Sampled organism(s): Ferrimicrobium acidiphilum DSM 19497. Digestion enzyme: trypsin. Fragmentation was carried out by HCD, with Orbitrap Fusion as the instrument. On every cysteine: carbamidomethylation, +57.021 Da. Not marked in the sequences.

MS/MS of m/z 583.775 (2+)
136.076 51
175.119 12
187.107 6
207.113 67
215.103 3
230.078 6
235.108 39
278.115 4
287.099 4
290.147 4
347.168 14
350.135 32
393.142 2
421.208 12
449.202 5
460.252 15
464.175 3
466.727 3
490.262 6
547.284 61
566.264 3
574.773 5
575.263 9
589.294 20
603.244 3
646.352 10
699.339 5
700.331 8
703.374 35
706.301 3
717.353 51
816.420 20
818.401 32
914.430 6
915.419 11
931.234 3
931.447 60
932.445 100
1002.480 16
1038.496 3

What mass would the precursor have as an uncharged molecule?
1165.535 Da; that is (m/z − 1.00728) times 2.

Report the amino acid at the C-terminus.
R, that is, arginine.

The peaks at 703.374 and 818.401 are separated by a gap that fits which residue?
The two peaks differ by 115.027; this matches aspartate (D), residue mass 115.027.

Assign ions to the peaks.
175.119: y(1), 290.147: y(2), 490.262: y(4), 547.284: y(5), 646.352: y(6), 703.374: y(7), 818.401: y(8), 932.445: y(9), 466.727: y(9)^2+, 235.108: b(2), 464.175: b(4), 914.430: y(9)-H2O, 915.419: y(9)-NH3, 603.244: b(6)-NH3, 207.113: a(2), 574.773: prec-H2O^2+, 575.263: prec-NH3^2+, 230.078: internal-ND, 278.115: internal-YN, 287.099: internal-NDG, 393.142: internal-YND, 136.076: imm. Y

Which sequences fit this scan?
1. AYNDGVGSLDR, 99%
Looks chimeric with: YADVQEIGDR (2+, m/z 583.28): 347.168: y(3), 350.135: b(3), 449.202: b(4), 460.252: y(4), 589.294: y(5), 706.301: b(6), 717.353: y(6), 816.420: y(7), 931.447: y(8), 1002.480: y(9)